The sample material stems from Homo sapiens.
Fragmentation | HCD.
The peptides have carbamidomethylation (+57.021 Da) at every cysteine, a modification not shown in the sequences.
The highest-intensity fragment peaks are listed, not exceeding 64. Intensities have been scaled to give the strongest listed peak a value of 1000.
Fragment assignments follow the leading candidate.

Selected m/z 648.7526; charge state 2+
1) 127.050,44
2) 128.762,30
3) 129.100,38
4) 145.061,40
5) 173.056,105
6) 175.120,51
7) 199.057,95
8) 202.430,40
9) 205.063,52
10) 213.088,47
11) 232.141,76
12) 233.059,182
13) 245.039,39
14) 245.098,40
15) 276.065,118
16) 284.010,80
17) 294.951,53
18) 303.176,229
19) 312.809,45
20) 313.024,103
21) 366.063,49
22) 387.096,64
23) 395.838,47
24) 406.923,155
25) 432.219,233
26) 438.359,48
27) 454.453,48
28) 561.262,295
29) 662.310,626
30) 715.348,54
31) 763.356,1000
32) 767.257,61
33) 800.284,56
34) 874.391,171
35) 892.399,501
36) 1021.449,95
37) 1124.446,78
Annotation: {"763.356": "y7", "662.310": "y6", "892.399": "y8", "561.262": "y5", "432.219": "y4", "303.176": "y3", "874.391": "y8-H2O", "276.065": "b2", "1021.449": "y9", "232.141": "y2", "387.096": "b3-H2O", "175.120": "y1"}
Best candidate: DCEETTEEAGR
Confidence in the match: 99%
Mods: only the fixed ones
Calculated mass: 1295.4936 Da
Mass error: -2.3 ppm
Cleavages seen: 9 of 10
Organism: Homo sapiens
Neutral mass: 1295.491 Da
Stretches of unproven order: D1-C2